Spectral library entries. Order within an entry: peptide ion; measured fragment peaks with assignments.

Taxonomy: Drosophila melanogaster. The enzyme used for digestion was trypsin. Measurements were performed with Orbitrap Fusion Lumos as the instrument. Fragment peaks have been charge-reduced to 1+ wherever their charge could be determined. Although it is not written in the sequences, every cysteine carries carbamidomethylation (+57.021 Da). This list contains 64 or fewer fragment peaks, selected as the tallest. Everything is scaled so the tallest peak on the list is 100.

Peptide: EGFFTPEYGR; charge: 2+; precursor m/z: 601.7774
114.851 5
116.099 6
120.081 45 imm F
128.082 6
150.276 7
178.286 26
187.072 10 b2
201.124 16
206.769 9
305.260 9
345.439 11
377.705 8
395.208 12 y3
424.948 9
440.967 9
473.098 10
558.841 10
564.250 12 b5-18
621.300 100 y5
653.596 10
722.345 34 y6
869.415 31 y7
974.514 13
Estimated confidence: almost certain

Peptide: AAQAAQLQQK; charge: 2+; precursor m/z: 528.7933
101.071 23 imm Q
101.940 3
109.998 5
110.071 4
115.086 17 a2
122.393 4
122.892 5
122.902 5
129.093 4
129.102 33 y1-18
138.160 5
142.647 5
143.081 22 b2
147.112 14 y1
147.632 7
175.120 10
183.077 6
186.124 7
200.104 23 internal AQ
207.783 6
258.146 10 y2-17
271.140 46 b3
275.171 19 y2
286.187 11
297.155 8
310.178 8
325.153 8 b4-17
342.178 8 b4
382.172 9
384.219 9
385.221 13 y3-18
386.208 9 y3-17
403.231 11 y3
413.217 7 b5
447.417 6
495.259 7
499.750 8
510.307 7
511.294 13
514.270 8
516.315 23 y4
521.245 7
627.346 17 y5-17
630.360 8
644.377 22 y5
715.411 62 y6
725.432 34
786.449 100 y7
896.498 63
897.474 12 y8-17
898.494 7
914.516 7 y8
1046.157 6
Estimated confidence: almost certain

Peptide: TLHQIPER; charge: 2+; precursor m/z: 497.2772
110.071 15 imm H
120.081 4
122.094 3
129.066 3
129.102 18
129.111 3
136.066 4
136.075 48
143.804 3
147.112 7
173.128 5
175.119 19 y1
178.261 6
187.144 18 a2
193.096 6
194.091 3
207.113 11
210.025 7
216.134 5
221.092 7
235.119 4
266.124 8
283.728 4
292.130 16
343.210 20
352.200 12 b3
372.697 9
379.208 5 internal LHQ
384.189 5 y3-17
396.212 10
396.716 10
401.215 23 y3
418.252 5
439.727 10
458.238 11
514.298 15 y4
533.277 8
573.264 7
625.343 5
630.285 71
642.357 35 y5
661.322 5
662.319 10
663.321 44
683.412 4
701.324 58
703.318 4
779.417 100 y6
791.413 6
792.418 9
878.449 7
879.448 46
921.423 6
922.413 5
992.539 61
Estimated confidence: almost certain

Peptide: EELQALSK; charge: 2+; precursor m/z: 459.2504
101.071 10 imm Q
102.055 8 a1
102.440 5
104.351 5
116.034 6
121.886 7
129.066 6
129.102 24 y1-18
129.842 8
130.086 13 y1-17
131.118 14
136.076 8
147.112 38 y1
149.045 25
167.056 13
167.081 10
175.118 8
178.053 14
178.262 14
195.076 25
200.105 9 internal QA
201.123 12 y4-17^2
210.025 35
213.087 26
216.134 15 y2-18
221.083 18
225.043 31
231.097 35 a2
234.145 98 y2
239.095 31
241.083 28 b2-18
242.149 31 internal LQ
259.093 17 b2
264.664 11 y5-18^2
295.102 9
299.061 32
313.186 22 internal LQA
347.229 38 y3
354.164 26 b3-18
371.196 12
378.013 8
418.267 100 y4
482.227 16 b4-18
528.312 15 y5-18
529.299 79 y5-17
546.326 56 y5
624.365 10
659.409 83 y6
Estimated confidence: almost certain

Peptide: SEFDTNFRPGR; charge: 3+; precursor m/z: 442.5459
120.080 13 imm F
122.418 2
124.235 2
126.055 7
128.082 5
136.093 2
143.117 6
143.657 2
144.066 2
149.045 4
154.050 12
161.931 2
167.055 4
171.076 9
171.113 6
175.119 8 y1
178.265 7
187.931 2
189.087 32 a2
201.123 3
206.129 2
208.098 2
217.082 11 b2
221.084 14
231.114 2
235.107 2 internal FD-28
239.095 18
244.166 4
253.225 3
255.145 5
263.103 5 internal FD
272.164 2
299.062 5
316.686 2 y5^2
329.194 11 y3
355.073 3
413.200 2
472.287 3
604.123 3
610.796 7 y10-18^2
615.341 4 y5-17
620.309 3
713.436 3
729.383 5 y6-17
741.422 3
757.421 6
830.431 4 y7-17
847.455 58 y7
962.480 24 y8
1109.552 100 y9
Estimated confidence: almost certain